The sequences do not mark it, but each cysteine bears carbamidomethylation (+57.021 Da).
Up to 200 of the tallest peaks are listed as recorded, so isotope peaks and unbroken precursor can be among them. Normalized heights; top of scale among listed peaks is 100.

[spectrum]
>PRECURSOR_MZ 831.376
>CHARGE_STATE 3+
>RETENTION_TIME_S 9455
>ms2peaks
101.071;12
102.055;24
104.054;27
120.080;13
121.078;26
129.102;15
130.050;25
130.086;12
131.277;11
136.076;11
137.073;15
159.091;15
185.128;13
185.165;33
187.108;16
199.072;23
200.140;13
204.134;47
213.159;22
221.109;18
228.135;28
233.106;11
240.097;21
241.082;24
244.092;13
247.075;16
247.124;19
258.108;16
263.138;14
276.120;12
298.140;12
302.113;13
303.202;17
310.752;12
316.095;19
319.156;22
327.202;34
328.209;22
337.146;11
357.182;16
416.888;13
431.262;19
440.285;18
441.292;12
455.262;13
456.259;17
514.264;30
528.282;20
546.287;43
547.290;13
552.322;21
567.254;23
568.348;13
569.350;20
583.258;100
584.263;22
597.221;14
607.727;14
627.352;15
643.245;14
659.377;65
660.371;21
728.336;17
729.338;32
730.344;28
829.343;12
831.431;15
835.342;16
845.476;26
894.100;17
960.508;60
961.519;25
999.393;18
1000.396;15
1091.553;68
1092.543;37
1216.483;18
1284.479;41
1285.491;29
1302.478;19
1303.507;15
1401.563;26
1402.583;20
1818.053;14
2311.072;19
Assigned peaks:
204.134	y2
303.202	y3
431.262	y4
546.287	y5
659.377	y6
845.476	y8
960.508	y9
1091.553	y10
130.050	b1
999.393	b9
1401.563	b13
129.102	y1-H2O
130.086	y1-NH3
187.108	y2-NH3
528.282	y5-H2O
241.082	b2-H2O
1284.479	b12-H2O
643.245	b12-NH3(2+)
102.055	a1
101.071	imm Q
104.054	imm M
547.290	y5 isotope
961.519	y9 isotope
1000.396	b9 isotope
1285.491	b12-H2O isotope
Possible sequences:
1. [Acetyl]-SEQSDVSHSSESVMDSVIDQVGK, probability 90%
PTMs: acetylation on the N-terminus
Elemental formula: C100H162N28O44S
Monoisotopic mass: 2491.1020 Da
Bonds covered: 10 of 22
Neutral mass: 2491.106 Da

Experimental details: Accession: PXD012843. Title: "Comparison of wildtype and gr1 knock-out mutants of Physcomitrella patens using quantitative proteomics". The sample derives from Physcomitrium patens. Proteins were proteolysed with trypsin. Peptides were fragmented with HCD and the spectra were recorded on Q Exactive.